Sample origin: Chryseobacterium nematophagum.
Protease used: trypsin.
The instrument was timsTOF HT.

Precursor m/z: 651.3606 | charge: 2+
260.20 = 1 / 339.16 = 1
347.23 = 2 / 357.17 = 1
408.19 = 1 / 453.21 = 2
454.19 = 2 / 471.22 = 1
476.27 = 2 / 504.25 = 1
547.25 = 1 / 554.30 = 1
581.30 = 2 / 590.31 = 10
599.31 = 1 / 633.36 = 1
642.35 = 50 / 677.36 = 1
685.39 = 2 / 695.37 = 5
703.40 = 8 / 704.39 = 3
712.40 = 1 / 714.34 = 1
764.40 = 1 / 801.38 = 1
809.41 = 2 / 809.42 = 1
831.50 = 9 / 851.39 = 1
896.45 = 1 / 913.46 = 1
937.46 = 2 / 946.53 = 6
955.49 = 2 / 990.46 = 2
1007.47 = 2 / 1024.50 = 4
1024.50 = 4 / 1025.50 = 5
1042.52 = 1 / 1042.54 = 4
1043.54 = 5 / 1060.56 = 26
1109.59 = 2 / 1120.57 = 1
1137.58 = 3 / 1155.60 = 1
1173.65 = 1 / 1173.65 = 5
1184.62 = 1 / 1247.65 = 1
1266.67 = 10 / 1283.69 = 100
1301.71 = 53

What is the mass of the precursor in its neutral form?
The calculation (m/z − 1.00728) × 2 returns 1300.707 Da.

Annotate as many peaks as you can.
260.20 is y2 +IK; 347.23 is y3 +S; 476.27 is y4 +E; 590.31 is y5 +N; 703.40 is y6 +I; 831.50 is y7 +K; 946.53 is y8 +D; 1060.56 is y9 +N; 1173.65 is y10 +I; 471.22 is b4; 599.31 is b5 +K; 712.40 is b6 +I; 955.49 is b8 +NE; 1042.52 is b9 +S; 1155.60 is b10 +I; 685.39 is y6-H2O; 1042.54 is y9-H2O; 1043.54 is y9-NH3; 339.16 is b3-NH3; 453.21 is b4-H2O; 454.19 is b4-NH3; 581.30 is b5-H2O; 695.37 is b6-NH3; 809.41 is b7-NH3; 937.46 is b8-H2O; 1024.50 is b9-H2O; 1025.50 is b9-NH3; 1137.58 is b10-H2O; 642.35 is precursor-H2O(2+); 1301.71 is precursor

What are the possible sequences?
1) QINDKINESIK (near certain, 99%)

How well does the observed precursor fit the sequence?
Theory gives m/z 651.3566; the error is then +6.1 ppm.